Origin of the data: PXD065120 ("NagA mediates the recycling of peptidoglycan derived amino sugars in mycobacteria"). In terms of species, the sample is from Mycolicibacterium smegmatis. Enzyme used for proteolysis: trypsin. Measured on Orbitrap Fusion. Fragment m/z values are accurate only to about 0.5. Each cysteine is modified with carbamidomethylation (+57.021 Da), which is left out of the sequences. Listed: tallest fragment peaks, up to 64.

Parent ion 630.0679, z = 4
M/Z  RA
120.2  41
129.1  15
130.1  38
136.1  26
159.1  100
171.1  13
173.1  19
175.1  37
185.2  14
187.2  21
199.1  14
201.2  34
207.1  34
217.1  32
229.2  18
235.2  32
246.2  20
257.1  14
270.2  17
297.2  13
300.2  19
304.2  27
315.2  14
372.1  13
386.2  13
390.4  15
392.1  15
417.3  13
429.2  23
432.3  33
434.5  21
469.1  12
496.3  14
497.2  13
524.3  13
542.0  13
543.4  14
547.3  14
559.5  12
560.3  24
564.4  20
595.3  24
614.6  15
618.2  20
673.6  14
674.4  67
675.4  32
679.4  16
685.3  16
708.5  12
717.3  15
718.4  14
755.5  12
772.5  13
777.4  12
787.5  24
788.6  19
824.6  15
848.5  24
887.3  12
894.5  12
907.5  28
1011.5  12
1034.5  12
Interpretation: FSSLVYPHKPDMAAWLNQWAR, 90%
Modified residues: none; Chemical formula: C118H169N31O29S; Calculated monoisotopic mass: 2516.2423 Da; Source protein: Amidohydrolase 2 (MSMEI_0612, I7FDU9); Residues the ladder does not order: F1-S2, S3-W15
Interpreted peaks: [(159.1, "immonium W"), (674.4, "y5"), (120.2, "immonium F"), (175.1, "y1"), (207.1, "a2"), (432.3, "y3"), (675.4, "y5 isotope"), (235.2, "b2"), (304.2, "b3-H2O"), (136.1, "immonium Y"), (787.5, "y6"), (560.3, "y4"), (246.2, "y2"), (229.2, "y2-NH3"), (679.4, "b6-H2O"), (543.4, "y4-NH3"), (1034.5, "b18-H2O++")]